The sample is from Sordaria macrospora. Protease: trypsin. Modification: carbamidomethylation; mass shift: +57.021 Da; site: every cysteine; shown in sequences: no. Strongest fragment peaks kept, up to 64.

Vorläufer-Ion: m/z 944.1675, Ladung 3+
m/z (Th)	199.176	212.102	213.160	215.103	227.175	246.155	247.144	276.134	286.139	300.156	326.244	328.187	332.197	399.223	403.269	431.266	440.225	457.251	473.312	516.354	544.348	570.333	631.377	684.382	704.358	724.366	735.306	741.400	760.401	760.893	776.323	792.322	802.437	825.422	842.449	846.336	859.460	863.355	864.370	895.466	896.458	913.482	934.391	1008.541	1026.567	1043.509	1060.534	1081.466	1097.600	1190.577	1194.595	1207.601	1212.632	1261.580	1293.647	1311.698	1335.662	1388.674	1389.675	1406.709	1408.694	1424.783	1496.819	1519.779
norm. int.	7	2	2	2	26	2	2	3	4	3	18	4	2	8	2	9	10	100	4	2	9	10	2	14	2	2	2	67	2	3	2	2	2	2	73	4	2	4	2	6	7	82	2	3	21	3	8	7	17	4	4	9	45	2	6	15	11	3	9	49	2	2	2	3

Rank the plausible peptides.
1) ILVFASGNGSNFQALVDALATGNIPNAR (confidence 0.99)

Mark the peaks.
246.155	y2
457.251	y4
570.333	y5
684.382	y6
741.400	y7
842.449	y8
913.482	y9
1026.567	y10
1097.600	y11
1212.632	y12
1311.698	y13
1424.783	y14
227.175	b2
326.244	b3
473.312	b4
544.348	b5
631.377	b6
802.437	b8
859.460	b9
1060.534	b11
1207.601	b12
1335.662	b13
1406.709	b14
1519.779	b15
440.225	y4-NH3
724.366	y7-NH3
825.422	y8-NH3
895.466	y9-H2O
896.458	y9-NH3
1293.647	y26-H2O++
1043.509	b11-NH3
1190.577	b12-NH3
1388.674	b14-H2O
1389.675	b14-NH3
516.354	a5
212.102	int(PN)
213.160	int(LV)
215.103	int(VD)
247.144	int(VF)
276.134	int(FQ)
286.139	int(VDA)
300.156	int(DAL)
328.187	int(LVD)
399.223	int(ALVD)
431.266	int(LVFA)

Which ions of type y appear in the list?
y2, y4, y5, y6, y7, y8, y9, y10, y11, y12, y13 and y14.

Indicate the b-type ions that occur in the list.
b2, b3, b4, b5, b6, b8, b9, b11, b12, b13, b14 and b15.

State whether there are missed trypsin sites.
None present.

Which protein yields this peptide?
Phosphoribosylglycinamide formyltransferase (SMACR_01524, A0A8S8ZE10), residues 10 to 37.